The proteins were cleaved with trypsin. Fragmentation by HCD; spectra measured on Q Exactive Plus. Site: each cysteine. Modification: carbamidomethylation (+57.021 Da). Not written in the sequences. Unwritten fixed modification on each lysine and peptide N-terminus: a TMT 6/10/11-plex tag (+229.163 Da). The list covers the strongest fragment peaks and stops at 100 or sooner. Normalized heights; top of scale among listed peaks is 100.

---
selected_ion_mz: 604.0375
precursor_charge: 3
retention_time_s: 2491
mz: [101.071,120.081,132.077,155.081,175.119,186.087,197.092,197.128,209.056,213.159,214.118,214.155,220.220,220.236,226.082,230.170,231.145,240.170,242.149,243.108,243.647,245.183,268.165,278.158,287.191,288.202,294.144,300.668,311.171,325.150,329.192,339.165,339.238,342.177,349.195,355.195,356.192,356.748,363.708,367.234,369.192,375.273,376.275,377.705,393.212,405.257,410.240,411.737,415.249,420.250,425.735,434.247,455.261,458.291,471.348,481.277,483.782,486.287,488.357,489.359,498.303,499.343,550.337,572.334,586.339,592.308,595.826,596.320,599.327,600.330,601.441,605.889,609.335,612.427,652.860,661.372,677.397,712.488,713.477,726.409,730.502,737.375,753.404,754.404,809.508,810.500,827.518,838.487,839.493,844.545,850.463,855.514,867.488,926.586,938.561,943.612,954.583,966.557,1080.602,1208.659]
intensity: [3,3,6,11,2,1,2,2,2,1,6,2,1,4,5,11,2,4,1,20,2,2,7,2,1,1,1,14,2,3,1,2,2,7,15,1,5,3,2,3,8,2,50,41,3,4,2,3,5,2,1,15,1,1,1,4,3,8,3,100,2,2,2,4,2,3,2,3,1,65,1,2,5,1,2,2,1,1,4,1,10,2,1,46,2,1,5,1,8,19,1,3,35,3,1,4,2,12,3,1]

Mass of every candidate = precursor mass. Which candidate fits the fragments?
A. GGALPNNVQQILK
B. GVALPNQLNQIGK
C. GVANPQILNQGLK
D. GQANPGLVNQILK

Answer: D
Count the b and y ions that match: 8 for A, 4 for B, 5 for C and 16 for D.

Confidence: very strong, 99%
Interpreted peaks: 489.359 -> y2 | 600.330 -> b4 | 376.275 -> y1 | 754.404 -> b6 | 867.488 -> b7 | 243.108 -> int. NQ | 844.545 -> y5 | 966.557 -> b8 | 230.170 -> cleaved tag | 155.081 -> int. PG | 730.502 -> y4 | 486.287 -> b3 | 839.493 -> a7 | 342.177 -> int. VNQ | 268.165 -> int. PGL | 214.118 -> int. VN | 415.249 -> b2 | 609.335 -> int. PGLVNQ | 356.192 -> int. NQI | 827.518 -> y5-NH3 | 943.612 -> y6 | 481.277 -> int. PGLVN | 572.334 -> a4 | 713.477 -> y4-NH3 | 1080.602 -> b9 | 101.071 -> immonium Q | 926.586 -> y6-NH3 | 367.234 -> int. PGLV | 605.889 -> y9++ | 737.375 -> b6-NH3 | 245.183 -> y2++ | 214.155 -> int. QI-CO | 458.291 -> a3 | 186.087 -> int. AN | 213.159 -> int. LV | 471.348 -> y2-H2O | 1208.659 -> b10 | 242.149 -> int. QI | 455.261 -> int. LVNQ | 287.191 -> b1 | 938.561 -> a8 | 850.463 -> b7-NH3 | 712.488 -> y4-H2O | 726.409 -> a6